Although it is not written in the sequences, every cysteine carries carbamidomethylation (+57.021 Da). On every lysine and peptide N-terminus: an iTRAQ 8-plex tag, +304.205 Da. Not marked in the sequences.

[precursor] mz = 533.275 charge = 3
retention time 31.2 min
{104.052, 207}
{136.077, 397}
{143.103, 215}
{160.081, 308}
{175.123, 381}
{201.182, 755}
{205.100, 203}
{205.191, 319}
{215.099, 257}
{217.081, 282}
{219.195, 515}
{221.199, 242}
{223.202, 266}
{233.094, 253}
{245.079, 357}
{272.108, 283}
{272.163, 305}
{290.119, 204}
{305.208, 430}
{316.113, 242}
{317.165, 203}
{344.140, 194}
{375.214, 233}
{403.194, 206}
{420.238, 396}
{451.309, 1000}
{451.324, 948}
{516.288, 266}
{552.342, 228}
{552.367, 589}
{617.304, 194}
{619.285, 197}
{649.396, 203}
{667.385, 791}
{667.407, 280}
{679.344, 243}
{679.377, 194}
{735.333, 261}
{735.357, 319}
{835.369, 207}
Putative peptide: DAEDALYNLNR (favoured, 80%); anything else (outside chance, 20%)
Peak assignments:
mz,ion
136.077,Imm-Y
420.238,b1
735.357,b4
516.288,y4
679.344,y5

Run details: Source species: Felis catus. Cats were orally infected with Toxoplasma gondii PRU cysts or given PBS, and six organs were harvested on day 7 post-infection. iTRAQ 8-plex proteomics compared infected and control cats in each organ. Recorded for this sample: time: 7 days post-infection. Protease: trypsin. The mass spectrometer used for acquisition was TripleTOF 5600.